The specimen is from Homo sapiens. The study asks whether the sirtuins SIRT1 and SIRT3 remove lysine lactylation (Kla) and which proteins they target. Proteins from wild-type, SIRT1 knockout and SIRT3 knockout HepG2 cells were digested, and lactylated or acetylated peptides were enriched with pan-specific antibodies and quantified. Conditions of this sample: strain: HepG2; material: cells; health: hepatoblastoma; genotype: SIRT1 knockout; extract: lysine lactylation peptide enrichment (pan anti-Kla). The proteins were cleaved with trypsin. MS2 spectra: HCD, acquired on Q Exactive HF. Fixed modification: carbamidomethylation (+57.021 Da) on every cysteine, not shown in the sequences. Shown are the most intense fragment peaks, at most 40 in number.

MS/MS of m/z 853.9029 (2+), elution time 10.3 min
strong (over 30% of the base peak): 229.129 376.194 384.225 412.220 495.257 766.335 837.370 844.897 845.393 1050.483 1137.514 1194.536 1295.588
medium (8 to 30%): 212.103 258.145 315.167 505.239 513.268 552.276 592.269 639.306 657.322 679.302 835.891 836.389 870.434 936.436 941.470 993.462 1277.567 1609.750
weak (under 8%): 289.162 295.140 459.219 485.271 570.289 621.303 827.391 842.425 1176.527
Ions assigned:
- y2 +NR, 289.16
- y3 +S, 376.19
- y4 +E, 505.24
- y5 +S, 592.27
- y6 +S, 679.30
- y7 +S, 766.34
- y8 +A, 837.37
- y9 +V, 936.44
- y10 +G, 993.46
- y11 +G, 1050.48
- y12 +S, 1137.51
- y13 +G, 1194.54
- y14 +T, 1295.59
- y17 +GGK[Lactyl], 1609.75
- b3 +PGG, 212.10
- b4 +K[Lactyl], 412.22
- b5 +T, 513.27
- b6 +G, 570.29
- b7 +S, 657.32
- b10 +GGV, 870.43
- b11 +A, 941.47
- y13-18, 1176.53
- y14-18, 1277.57
- b5-18, 495.26
- b6-18, 552.28
- b7-18, 639.31
- a4, 384.23
- a5, 485.27
- precursor-18(2+), 844.90
- precursor-17(2+), 845.39
- GK[Lactyl] internal, 258.15
- GGK[Lactyl] internal, 315.17
Call: PGGK[Lactyl]TGSGGVASSSESNR [probable]
Monoisotopic mass: 1705.7867 Da; Explained intensity: 91%; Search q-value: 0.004; Protein match: Splicing factor 3A subunit 2 (SF3A2, Q15428); Location: 7-24; Measured neutral mass: 1705.791 Da; Order not fixed by the main ion series: N17-R18